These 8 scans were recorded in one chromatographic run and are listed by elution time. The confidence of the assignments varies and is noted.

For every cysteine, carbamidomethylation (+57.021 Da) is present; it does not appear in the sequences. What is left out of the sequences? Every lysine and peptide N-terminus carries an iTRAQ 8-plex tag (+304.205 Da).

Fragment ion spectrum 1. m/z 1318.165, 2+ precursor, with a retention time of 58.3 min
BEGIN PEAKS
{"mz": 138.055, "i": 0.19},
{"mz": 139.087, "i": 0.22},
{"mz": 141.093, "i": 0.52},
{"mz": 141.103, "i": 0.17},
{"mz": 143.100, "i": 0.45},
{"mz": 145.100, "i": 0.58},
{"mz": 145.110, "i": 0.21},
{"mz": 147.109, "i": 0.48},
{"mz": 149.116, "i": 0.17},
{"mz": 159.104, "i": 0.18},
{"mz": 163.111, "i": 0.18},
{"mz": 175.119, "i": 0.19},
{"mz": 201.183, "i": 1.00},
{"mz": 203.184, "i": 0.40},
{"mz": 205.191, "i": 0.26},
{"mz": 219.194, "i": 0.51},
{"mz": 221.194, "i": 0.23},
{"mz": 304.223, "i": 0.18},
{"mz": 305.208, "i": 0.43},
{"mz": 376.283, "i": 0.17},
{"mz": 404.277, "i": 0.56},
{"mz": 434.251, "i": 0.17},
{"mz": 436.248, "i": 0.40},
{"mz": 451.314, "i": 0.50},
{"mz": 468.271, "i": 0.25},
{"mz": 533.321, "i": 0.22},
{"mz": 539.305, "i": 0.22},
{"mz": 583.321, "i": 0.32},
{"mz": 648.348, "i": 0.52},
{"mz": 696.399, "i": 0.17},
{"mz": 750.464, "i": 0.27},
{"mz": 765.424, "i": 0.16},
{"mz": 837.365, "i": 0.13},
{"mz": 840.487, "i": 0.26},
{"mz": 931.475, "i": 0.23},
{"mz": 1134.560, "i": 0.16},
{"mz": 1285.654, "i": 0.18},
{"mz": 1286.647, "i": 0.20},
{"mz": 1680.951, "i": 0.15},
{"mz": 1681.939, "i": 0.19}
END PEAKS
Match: VEDM[Oxidation]AELTCLNEASVLHNLR with an M+1 precursor
Confidence: 0.80
Measured neutral mass: 2634.315 Da (M+1 peak)
Fragment matches:
  175.119 y1
  376.283 a1
  404.277 b1
  533.321 b2
  539.305 y4
  648.348 b3
  1285.654 precursor-CH4SO 2+

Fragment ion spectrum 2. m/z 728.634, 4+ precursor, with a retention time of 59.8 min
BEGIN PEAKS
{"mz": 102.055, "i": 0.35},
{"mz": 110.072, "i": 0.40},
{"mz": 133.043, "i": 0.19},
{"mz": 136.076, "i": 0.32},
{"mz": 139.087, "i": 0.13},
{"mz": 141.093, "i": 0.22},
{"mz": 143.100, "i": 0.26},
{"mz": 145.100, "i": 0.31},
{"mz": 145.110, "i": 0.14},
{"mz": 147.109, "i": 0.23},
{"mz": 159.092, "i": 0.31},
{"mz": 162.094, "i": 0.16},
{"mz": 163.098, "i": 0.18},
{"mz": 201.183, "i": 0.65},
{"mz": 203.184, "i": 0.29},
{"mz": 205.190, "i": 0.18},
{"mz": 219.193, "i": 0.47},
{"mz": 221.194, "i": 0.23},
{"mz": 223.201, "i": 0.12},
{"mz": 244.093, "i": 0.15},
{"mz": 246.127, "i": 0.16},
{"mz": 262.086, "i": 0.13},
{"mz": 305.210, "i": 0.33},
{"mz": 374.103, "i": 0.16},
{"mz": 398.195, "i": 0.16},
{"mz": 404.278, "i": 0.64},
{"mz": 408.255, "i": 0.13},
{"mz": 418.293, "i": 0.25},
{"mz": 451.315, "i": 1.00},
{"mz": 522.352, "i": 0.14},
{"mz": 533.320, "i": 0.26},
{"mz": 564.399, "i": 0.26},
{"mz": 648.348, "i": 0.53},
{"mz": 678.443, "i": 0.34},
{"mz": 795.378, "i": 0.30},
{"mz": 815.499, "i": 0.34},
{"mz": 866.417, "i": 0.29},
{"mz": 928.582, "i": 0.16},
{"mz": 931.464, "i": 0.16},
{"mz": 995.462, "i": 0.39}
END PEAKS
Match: VEDM[Oxidation]AELTCLNEASVLHNLK with an M+1 precursor
Confidence: 0.95
PTMs: oxidation on M4
Measured neutral mass: 2910.507 Da (M+1 peak)
Fragment matches:
  102.055 immonium E
  110.072 immonium H
  133.043 immonium C(cam)
  244.093 int NE
  262.086 int TC
  305.210 whole tag
  404.278 b1
  408.255 y4 2+
  451.315 y1
  533.320 b2
  564.399 y2
  648.348 b3
  678.443 y3
  795.378 b4
  815.499 y4
  866.417 b5
  928.582 y5
  931.464 b6-CH4SO
  995.462 b6

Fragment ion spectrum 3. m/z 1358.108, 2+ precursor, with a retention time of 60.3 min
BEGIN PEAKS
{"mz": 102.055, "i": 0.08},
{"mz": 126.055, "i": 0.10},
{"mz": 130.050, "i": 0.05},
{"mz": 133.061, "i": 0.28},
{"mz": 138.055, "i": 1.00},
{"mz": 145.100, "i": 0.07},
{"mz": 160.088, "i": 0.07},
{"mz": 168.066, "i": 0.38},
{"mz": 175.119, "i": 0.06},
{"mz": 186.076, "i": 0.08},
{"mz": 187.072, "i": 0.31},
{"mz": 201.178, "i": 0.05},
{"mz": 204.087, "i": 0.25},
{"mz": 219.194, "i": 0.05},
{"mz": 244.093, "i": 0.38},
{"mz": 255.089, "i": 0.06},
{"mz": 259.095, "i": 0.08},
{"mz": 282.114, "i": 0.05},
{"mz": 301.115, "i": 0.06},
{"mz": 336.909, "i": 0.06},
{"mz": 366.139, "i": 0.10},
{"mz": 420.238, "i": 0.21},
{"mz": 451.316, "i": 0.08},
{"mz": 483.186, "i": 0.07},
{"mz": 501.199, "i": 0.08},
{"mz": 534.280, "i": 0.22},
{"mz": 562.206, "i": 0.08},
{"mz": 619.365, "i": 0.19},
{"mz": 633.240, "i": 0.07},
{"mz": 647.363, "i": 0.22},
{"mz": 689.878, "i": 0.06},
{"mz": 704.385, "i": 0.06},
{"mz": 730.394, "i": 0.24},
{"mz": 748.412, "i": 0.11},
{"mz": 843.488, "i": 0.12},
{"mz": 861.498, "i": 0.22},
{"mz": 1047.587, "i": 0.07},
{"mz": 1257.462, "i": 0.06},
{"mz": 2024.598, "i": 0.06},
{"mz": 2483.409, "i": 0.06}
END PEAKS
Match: DNLTLWTSDTQGDEAEAGEGGEN with an M+2 precursor
Confidence: 0.90
PTMs: only the fixed ones
Measured neutral mass: 2714.201 Da (M+2 peak)
Fragment matches:
  102.055 immonium E
  133.061 y1
  187.072 int GE
  244.093 y2-H2O
  301.115 y3-H2O
  420.238 b1
  534.280 b2
  562.206 y6
  619.365 a3
  633.240 y7
  647.363 b3
  730.394 b4-H2O
  748.412 b4
  843.488 b5-H2O
  861.498 b5
  1047.587 b6

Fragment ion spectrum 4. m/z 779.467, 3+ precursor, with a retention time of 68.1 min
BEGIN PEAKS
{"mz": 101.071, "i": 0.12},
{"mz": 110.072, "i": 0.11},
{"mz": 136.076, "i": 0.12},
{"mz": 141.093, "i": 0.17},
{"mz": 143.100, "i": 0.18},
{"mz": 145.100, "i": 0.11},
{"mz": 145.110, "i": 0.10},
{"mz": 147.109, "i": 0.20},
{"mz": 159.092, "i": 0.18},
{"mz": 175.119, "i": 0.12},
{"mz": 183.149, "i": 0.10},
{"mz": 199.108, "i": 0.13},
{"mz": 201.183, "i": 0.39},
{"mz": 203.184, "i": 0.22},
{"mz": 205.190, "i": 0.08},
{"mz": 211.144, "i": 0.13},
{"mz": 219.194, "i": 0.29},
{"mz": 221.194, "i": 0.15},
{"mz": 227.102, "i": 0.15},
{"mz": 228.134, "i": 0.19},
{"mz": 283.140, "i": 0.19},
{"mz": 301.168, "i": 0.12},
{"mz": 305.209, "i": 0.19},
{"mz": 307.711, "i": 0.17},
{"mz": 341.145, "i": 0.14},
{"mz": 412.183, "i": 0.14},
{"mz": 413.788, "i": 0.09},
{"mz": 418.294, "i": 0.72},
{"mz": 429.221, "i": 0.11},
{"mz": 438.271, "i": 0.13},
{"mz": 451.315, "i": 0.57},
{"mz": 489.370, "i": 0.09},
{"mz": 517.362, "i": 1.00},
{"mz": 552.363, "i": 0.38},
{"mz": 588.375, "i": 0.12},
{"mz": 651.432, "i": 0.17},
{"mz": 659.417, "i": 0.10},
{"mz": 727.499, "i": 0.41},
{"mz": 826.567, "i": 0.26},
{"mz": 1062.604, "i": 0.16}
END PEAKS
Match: LVPLVQATFPENAVTK with an M+1 precursor
Confidence: 0.99
PTMs: only the fixed ones
Measured neutral mass: 2335.379 Da (M+1 peak)
Fragment matches:
  101.071 immonium Q
  183.149 int PL-CO
  199.108 int PE-CO
  211.144 int PL
  227.102 int PE
  228.134 int VQ
  305.209 whole tag
  341.145 int PEN
  412.183 int PENA
  418.294 b1
  438.271 int PLVQ
  451.315 y1
  489.370 a2
  517.362 b2
  552.363 y2
  651.432 y3
  727.499 b4
  826.567 b5
  1062.604 y7

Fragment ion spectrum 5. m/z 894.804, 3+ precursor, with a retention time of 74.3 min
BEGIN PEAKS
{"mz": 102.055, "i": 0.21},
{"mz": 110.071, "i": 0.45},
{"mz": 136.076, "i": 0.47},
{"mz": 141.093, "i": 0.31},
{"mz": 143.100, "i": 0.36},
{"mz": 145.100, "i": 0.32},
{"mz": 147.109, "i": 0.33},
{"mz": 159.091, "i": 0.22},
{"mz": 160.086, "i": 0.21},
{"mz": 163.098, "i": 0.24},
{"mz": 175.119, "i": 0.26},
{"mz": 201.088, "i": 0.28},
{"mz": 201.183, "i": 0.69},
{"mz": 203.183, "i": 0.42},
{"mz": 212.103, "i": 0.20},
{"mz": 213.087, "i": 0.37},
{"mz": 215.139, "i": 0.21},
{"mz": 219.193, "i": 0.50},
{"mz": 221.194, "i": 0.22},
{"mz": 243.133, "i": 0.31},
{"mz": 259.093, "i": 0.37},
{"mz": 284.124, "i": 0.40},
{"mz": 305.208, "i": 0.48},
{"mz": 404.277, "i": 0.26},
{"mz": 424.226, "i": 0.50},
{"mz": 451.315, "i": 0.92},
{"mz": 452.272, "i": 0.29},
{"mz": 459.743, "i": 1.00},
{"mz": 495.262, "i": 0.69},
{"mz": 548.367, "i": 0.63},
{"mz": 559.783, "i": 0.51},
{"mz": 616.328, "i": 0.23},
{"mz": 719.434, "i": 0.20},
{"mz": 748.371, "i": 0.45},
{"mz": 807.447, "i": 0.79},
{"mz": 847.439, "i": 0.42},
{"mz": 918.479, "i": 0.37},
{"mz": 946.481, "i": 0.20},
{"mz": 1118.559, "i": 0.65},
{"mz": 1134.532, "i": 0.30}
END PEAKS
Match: EDAQVAAEILEIADTPSGDK with an M+2 precursor
Confidence: 0.90
PTMs: only the fixed ones
Measured neutral mass: 2681.390 Da (M+2 peak)
Fragment matches:
  102.055 immonium E
  305.208 whole tag
  451.315 y1
  748.371 b4
  807.447 y5
  847.439 b5
  918.479 b6
  1118.559 b8

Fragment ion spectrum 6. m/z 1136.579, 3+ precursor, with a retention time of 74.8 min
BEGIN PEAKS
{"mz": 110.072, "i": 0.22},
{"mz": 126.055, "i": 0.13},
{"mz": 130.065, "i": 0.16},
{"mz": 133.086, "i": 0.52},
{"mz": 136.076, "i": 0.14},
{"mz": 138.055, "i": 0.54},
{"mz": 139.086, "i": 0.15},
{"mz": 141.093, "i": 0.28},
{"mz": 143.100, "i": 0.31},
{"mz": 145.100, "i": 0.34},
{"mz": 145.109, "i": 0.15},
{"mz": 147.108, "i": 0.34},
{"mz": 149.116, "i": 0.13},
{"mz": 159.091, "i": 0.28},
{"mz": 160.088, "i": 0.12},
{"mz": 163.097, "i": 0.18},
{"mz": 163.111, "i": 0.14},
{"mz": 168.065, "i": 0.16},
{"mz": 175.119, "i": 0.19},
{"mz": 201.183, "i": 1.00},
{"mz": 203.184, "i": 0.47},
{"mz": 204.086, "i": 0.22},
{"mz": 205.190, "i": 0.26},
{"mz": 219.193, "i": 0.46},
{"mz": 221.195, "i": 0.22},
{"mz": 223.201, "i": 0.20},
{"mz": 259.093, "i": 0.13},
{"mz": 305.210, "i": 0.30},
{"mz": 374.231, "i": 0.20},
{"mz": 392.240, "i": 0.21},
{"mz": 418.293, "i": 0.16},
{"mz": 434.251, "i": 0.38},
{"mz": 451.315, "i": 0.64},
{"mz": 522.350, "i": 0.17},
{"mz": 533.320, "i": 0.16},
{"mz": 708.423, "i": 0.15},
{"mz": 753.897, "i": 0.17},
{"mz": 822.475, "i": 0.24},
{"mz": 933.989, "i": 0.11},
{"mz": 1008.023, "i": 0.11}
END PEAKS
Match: SGPFGQIFRPDNFVFGQSGAGN[Deamidated]NWAK
Confidence: 0.40
Other contenders: SGPFGQIFRPDNFVFGQ[Deamidated]SGAGNNWAK, 0.25; SGPFGQIFRPDNFVFGQSGAGNNWAK with an M+1 precursor, 0.05; SGPFGQIFRPDN[Deamidated]FVFGQSGAGNNWAK, 0.05
Measured neutral mass: 3406.715 Da
Fragment matches (best match):
  159.091 immonium W
  305.210 whole tag
  392.240 b1
  451.315 y1
  522.350 y2
  708.423 y3
  753.897 b11 2+
  822.475 y4
  933.989 b14 2+

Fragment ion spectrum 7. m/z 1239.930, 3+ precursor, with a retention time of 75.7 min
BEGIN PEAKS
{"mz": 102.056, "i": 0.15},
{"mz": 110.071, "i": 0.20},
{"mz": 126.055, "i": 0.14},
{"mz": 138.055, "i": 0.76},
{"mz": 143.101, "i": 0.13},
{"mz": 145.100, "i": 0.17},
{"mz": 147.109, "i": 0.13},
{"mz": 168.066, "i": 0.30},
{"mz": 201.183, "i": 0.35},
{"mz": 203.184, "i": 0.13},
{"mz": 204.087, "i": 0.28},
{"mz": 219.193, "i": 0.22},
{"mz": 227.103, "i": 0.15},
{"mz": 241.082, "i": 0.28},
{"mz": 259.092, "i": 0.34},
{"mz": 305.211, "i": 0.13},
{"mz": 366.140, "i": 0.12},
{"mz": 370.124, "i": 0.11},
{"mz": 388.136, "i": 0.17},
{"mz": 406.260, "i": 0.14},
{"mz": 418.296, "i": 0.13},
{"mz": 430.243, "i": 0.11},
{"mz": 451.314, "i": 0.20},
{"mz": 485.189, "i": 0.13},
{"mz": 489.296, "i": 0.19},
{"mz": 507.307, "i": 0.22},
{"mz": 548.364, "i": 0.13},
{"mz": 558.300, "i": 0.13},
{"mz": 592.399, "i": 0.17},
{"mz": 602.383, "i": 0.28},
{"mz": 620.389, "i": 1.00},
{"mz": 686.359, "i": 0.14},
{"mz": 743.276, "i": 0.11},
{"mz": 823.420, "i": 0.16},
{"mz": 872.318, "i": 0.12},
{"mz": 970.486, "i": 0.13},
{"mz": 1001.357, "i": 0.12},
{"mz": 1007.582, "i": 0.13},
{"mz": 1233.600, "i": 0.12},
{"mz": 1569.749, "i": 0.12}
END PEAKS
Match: TTIPEEEEEEEEAAGVVVEEELFHQQGTPR with an M+2 precursor
Confidence: 0.90
PTMs: only the fixed ones
Measured neutral mass: 3716.768 Da (M+2 peak)
Fragment matches:
  102.056 immonium E
  110.071 immonium H
  305.211 whole tag
  370.124 int EEE-H2O
  388.136 int EEE
  406.260 b1
  430.243 y4
  485.189 int PEEE
  489.296 b2-H2O
  507.307 b2
  558.300 y5
  592.399 a3
  602.383 b3-H2O
  620.389 b3
  686.359 y6
  743.276 int PEEEEE
  823.420 y7
  970.486 y8
  1233.600 b8
  1569.749 y13

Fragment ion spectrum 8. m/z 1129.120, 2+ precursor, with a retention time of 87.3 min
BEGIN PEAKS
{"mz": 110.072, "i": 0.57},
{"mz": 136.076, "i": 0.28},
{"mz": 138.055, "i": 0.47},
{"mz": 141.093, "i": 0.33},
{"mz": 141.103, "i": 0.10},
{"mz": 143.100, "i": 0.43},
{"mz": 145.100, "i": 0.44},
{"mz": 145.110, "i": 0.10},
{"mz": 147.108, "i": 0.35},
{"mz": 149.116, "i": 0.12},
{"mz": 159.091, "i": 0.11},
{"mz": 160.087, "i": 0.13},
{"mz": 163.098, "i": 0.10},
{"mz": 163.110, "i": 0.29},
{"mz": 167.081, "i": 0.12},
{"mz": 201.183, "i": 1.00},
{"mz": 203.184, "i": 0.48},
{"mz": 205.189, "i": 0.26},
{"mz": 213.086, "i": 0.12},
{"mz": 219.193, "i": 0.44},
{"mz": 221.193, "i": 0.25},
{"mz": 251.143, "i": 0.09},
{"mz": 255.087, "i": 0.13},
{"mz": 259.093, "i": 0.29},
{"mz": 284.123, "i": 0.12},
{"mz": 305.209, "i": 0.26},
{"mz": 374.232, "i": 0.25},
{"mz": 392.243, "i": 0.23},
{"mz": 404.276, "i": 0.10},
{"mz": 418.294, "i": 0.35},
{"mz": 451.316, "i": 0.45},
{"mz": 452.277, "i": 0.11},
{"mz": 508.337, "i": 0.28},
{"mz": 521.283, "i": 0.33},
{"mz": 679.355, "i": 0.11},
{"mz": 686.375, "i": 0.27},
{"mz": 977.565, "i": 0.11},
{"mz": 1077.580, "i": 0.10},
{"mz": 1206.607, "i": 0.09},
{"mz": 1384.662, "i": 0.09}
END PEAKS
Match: SEWGSLLEELVAEGK with an M+2 precursor
Confidence: 0.70
Measured neutral mass: 2256.225 Da (M+2 peak)
Fragment matches:
  159.091 immonium W
  305.209 whole tag
  392.243 b1
  451.316 y1
  508.337 y2
  521.283 b2
  1077.580 b7

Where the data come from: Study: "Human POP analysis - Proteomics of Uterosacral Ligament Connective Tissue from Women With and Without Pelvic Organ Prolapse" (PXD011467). Sample species: Homo sapiens. The study looks for proteins that differ in uterosacral ligament connective tissue between women with pelvic organ prolapse and control women. Tissue from four prolapse patients and four controls was labelled with iTRAQ, and the labelled samples were pooled and analysed together; candidates were checked by western blot. The sample: material: uterosacral ligament connective tissue. Digestion was done with trypsin. The instrument used was Q Exactive.